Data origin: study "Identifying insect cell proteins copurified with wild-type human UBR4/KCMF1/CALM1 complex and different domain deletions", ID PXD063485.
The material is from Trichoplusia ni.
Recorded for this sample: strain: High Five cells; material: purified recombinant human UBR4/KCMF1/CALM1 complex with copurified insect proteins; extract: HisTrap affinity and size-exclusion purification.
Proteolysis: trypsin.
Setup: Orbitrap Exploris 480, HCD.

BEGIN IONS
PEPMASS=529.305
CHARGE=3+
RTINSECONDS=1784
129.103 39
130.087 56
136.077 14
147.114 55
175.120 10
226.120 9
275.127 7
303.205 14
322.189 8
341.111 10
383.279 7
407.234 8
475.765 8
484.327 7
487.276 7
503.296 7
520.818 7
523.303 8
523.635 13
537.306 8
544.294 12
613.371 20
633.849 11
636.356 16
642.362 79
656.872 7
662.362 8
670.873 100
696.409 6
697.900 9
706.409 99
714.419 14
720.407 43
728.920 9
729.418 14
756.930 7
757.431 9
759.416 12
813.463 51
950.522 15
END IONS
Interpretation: RLLTETLGRQDGVK, probability 0.99
Modified residues: none
Chemical formula: C67H120N22O22
Bond coverage: 9 of 13
Protein: Cleavage and polyadenylation specificity factor subunit 5 (LOC113508922, A0A7E5X3X5)
Residues: 123-136
Taxon: Trichoplusia ni
Precursor neutral mass: 1584.893 Da
Residues the ladder does not order: R1-L3, G8-R9, Q10-D11
Peak annotations:
670.873: b12++
706.409: y13-H2O++
642.362: b11++
130.087: y1-NH3
147.114: y1
720.407: b13++
129.103: y1-H2O
613.371: b5
714.419: b6
303.205: y3
523.635: precursor-NH3+++
759.416: y7
633.849: b11-NH3++
662.362: b12-NH3++
523.303: precursor-H2O+++
520.818: b9++
383.279: b3
484.327: b4
487.276: y9++
696.409: b6-H2O